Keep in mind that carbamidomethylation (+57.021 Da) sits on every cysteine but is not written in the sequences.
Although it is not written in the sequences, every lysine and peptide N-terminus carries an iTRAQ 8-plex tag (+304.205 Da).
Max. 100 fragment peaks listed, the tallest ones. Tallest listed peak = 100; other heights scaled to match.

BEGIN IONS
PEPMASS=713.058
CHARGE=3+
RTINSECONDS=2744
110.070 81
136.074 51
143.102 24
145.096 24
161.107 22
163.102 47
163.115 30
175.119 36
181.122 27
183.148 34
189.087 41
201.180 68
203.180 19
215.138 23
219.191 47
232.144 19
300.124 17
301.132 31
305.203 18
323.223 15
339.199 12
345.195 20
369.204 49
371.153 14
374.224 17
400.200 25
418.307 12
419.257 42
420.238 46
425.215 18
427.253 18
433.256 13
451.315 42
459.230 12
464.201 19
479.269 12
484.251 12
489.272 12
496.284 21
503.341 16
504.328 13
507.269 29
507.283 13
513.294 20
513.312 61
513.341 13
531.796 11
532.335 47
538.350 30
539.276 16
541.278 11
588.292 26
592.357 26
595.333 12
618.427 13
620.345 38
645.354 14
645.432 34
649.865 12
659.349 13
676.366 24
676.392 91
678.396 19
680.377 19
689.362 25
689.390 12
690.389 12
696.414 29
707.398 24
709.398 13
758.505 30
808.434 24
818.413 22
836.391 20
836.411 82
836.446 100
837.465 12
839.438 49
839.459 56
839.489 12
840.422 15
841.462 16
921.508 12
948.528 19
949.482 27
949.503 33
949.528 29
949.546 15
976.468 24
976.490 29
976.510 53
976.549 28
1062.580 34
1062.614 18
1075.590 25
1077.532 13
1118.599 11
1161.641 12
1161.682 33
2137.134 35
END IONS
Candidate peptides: {"DSLSEILVHYYPLAGR": "secure, 99%"}
Calculated mass: 2136.1522 Da | Bonds covered: 13 of 15 | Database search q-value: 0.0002 | Residues the ladder does not order: P12-A14
Assignments: 836.446 b5; 110.070 imm H; 513.312 y5; 136.074 imm Y; 839.438 y7; 420.238 b1; 620.345 b3; 175.119 y1; 949.503 b6; 1161.682 b8; 507.269 b2; 976.490 y8; 592.357 a3; 676.366 y6; 707.398 b4; 808.434 a5; 818.413 b5-H2O; 496.284 y5-NH3; 232.144 y2; 1062.614 b7; 659.349 y6-NH3; 339.199 PLAG internal; 649.865 b9^2; 689.390 b4-H2O; 479.269 a2

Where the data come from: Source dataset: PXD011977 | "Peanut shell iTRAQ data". The sample under study is from Arachis hypogaea. Sample conditions: run type: fraction series; material: shell; extract: high-pH reversed-phase peptide fraction; itraq channels: mixed treatment conditions. Proteins were digested with trypsin. Which instrument? TripleTOF 5600.